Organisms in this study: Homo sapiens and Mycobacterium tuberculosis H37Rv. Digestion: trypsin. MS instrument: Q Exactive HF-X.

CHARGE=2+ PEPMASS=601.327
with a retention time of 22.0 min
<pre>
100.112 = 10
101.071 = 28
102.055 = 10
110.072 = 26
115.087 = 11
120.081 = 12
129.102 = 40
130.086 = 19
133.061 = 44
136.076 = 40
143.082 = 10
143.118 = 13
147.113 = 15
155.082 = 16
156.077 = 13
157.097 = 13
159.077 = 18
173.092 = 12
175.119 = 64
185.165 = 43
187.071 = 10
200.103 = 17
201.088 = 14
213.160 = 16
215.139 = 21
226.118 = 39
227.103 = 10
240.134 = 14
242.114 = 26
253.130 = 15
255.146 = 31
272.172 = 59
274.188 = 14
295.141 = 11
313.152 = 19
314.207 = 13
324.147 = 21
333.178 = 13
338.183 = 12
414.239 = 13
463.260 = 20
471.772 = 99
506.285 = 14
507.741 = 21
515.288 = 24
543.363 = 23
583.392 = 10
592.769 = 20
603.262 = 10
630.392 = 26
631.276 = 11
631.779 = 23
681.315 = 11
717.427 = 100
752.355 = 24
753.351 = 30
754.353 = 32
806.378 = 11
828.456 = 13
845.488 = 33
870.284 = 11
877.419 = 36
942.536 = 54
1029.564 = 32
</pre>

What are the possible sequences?
ATSPQSSGLVVR
Match probability: 90%
Not ruled out: none

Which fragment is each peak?
175.119 (y1+) | 274.188 (y2+) | 543.363 (y5+) | 630.392 (y6+) | 717.427 (y7+) | 845.488 (y8+) | 942.536 (y9+) | 471.772 (y9++) | 1029.564 (y10+) | 515.288 (y10++) | 173.092 (b2+) | 828.456 (y8-NH3+) | 414.239 (y8-H2O++) | 463.260 (y9-NH3++) | 506.285 (y10-H2O++) | 155.082 (b2-H2O+) | 242.114 (b3-H2O+) | 295.141 (int(SPQ-H2O)) | 313.152 (int(SPQ)) | 101.071 (immonium Q)

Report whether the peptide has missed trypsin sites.
No missed cleavages.

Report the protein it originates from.
Uncharacterized protein Rv0955 (Rv0955, P9WKN3, Mycobacterium tuberculosis), residues 99 to 110.

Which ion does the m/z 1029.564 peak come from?
The peak at m/z 1029.564 comes from y10+, that is, the last 10 residues (SPQSSGLVVR), charge 1+.

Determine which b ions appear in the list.
b2.